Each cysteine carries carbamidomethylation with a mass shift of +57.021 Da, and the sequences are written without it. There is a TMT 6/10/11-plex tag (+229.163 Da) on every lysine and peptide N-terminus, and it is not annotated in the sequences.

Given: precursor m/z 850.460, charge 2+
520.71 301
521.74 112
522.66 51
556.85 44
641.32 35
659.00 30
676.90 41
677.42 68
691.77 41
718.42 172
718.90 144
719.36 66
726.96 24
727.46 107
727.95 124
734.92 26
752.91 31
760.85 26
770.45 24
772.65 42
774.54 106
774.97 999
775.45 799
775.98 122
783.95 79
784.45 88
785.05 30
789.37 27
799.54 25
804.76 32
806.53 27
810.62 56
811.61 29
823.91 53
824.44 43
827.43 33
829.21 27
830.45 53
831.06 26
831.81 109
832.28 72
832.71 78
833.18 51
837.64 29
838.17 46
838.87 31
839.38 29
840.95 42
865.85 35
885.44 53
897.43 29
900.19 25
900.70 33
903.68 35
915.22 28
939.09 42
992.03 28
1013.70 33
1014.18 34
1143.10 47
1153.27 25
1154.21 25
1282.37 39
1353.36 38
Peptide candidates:
* LDVPVWDVEATLN (prob. 45%)
* something unlisted (prob. 55%)
Peak labels: none

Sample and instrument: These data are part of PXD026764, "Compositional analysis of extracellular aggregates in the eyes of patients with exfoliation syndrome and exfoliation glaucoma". Organism: Homo sapiens. Experimental condition: material: lens capsule; fraction: 23% acetonitrile elution step. Proteolysis was carried out with trypsin. Setup: Orbitrap Fusion, CID. Fragment tolerance: 0.5 m/z.